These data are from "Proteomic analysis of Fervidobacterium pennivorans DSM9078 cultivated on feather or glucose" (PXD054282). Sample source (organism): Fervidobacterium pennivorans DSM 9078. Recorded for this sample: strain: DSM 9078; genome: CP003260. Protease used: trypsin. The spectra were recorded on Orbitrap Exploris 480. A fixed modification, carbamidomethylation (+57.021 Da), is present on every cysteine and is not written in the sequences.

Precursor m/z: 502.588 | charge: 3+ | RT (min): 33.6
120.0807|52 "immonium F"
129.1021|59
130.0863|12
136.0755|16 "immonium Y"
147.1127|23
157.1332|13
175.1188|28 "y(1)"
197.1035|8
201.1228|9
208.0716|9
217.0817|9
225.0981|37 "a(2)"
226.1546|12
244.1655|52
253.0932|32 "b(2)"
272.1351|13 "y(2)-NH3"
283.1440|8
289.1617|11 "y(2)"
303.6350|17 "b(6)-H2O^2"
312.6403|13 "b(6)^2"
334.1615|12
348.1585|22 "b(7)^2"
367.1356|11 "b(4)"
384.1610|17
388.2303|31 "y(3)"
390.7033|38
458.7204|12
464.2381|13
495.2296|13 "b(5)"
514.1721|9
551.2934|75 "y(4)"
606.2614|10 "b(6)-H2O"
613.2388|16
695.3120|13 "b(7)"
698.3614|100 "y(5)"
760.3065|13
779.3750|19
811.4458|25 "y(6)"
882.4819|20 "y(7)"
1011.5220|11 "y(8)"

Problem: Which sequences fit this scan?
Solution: HDGGKEALFYVNR (near certain)

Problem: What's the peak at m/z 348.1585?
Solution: m/z 348.1585, ion b(7)^2, the first 7 residues (HDGGKEA), charge 2+.

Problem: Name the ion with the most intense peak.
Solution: m/z 698.3614 is y(5): the last 5 residues (FYVNR), charge 1+.

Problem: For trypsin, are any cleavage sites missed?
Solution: The count is 1, after K5.